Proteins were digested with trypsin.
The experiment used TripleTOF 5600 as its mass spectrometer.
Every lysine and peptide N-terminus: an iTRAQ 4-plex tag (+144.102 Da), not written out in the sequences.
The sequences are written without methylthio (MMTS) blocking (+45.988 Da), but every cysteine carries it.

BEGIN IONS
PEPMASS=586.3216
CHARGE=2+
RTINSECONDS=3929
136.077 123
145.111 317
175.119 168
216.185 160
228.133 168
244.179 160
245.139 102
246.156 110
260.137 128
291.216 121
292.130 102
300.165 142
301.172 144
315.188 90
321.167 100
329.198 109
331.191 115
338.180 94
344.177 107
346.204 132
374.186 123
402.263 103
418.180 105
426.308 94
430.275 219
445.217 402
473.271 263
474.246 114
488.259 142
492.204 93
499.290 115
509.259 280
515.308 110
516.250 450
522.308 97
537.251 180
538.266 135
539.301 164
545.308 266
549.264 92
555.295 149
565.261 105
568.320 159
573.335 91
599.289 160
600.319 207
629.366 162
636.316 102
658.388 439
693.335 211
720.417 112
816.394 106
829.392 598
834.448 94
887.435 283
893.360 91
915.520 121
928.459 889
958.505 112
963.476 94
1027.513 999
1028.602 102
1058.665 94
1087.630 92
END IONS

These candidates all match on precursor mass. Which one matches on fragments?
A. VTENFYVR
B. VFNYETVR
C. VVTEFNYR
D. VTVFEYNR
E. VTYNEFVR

The answer is C, VVTEFNYR.

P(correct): 99%
Marked peaks: 136.08: immonium Y; 175.12: y1; 216.19: a1; 244.18: b1; 338.18: y2; 573.34: b4; 599.29: y4; 720.42: b5; 829.39: y6; 834.45: b6; 928.46: y7